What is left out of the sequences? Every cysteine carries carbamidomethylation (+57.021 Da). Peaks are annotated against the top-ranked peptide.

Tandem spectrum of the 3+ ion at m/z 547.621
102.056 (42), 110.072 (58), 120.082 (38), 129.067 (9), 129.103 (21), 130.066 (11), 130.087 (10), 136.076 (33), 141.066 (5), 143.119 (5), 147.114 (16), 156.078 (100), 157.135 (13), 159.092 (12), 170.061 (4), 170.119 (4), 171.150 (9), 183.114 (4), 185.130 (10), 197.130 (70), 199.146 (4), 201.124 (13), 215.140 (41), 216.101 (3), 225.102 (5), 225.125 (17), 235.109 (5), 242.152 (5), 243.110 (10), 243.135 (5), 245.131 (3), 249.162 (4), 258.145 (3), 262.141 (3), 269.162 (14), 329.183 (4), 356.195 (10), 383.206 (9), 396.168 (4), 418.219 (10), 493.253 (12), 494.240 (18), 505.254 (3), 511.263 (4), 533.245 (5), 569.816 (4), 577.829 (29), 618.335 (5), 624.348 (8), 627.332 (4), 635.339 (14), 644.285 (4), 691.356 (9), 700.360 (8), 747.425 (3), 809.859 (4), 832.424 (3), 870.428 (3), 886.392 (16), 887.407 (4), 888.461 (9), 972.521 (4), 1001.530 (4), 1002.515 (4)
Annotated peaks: 156.078 is y1 +H; 269.162 is y2 +I; 383.206 is y3 +N; 511.263 is y4 +Q; 624.348 is y5 +L; 577.829 is y9(2+); 635.339 is y10(2+) +N(+0.98); 243.135 is b2 +EL; 493.253 is y4-H2O; 494.240 is y4-NH3; 691.356 is y11-NH3(2+); 225.125 is b2-H2O; 887.407 is b7-NH3; 102.056 is a1; 215.140 is a2; 242.152 is internal LQ; 243.110 is internal QN; 356.195 is internal LQN; 418.219 is internal FRN; 533.245 is internal N(+0.98)FRN; 110.072 is H immonium; 120.082 is F immonium
Proposed sequence: ELEN(+0.98)FRNLLQNIH (0.95)
Mods: deamidation on N4; Molecular formula: C72H113N21O23; Species: Homo sapiens; Precursor neutral mass: 1639.841 Da

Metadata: Organism: Homo sapiens. Conditions of this sample: method: Q Exactive, LC-MS/MS. Fragmentation was done with HCD.